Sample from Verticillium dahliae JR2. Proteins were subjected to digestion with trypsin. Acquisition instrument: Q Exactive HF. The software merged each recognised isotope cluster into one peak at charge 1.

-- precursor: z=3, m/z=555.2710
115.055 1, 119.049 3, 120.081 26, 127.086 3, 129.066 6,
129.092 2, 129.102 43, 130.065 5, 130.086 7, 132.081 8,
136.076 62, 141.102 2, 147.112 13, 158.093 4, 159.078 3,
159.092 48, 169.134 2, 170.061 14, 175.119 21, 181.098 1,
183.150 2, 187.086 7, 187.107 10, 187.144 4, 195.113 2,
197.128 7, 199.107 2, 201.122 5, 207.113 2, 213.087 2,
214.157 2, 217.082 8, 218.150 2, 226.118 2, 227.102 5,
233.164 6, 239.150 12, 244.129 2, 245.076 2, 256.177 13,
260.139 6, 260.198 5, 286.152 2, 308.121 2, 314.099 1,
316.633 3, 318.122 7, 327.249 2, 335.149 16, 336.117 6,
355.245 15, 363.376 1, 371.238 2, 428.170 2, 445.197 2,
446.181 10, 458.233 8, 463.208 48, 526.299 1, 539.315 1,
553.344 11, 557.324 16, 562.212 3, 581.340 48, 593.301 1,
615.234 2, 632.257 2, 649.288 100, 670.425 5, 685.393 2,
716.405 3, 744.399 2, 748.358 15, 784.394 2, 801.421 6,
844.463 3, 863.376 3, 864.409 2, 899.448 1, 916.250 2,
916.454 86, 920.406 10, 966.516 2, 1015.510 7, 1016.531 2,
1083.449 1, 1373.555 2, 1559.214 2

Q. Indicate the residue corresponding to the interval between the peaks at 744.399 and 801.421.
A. Peak-to-peak difference 57.022; matches glycine (G), residue mass 57.021.

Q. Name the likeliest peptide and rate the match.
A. VRVPEYGDVWQC(cam)R
P(correct): 99%

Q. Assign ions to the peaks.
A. {"y4": 649.288, "b8": 916.454, "immonium Y": 136.076, "b5": 581.340, "y3": 463.208, "immonium W": 159.092, "b2-NH3++": 120.081, "y1": 175.119, "y2": 335.149, "y5": 748.358, "b3": 355.245, "b2": 256.177, "b2-NH3": 239.150, "a5": 553.344, "y3-NH3": 446.181, "y7": 920.406, "int(VP)": 197.128, "y2-NH3": 318.122, "b9": 1015.510, "int(YGD)": 336.117, "b7": 801.421, "int(PE)": 227.102, "y1-NH3": 158.093, "y4-NH3++": 316.633, "int(PEYGD)": 562.212, "a6": 716.405, "y6": 863.376, "y3-H2O": 445.197, "y4-NH3": 632.257, "b6": 744.399, "a3": 327.249, "int(PE-CO)": 199.107, "int(VP-CO)": 169.134, "b7-NH3": 784.394, "y8": 1083.449}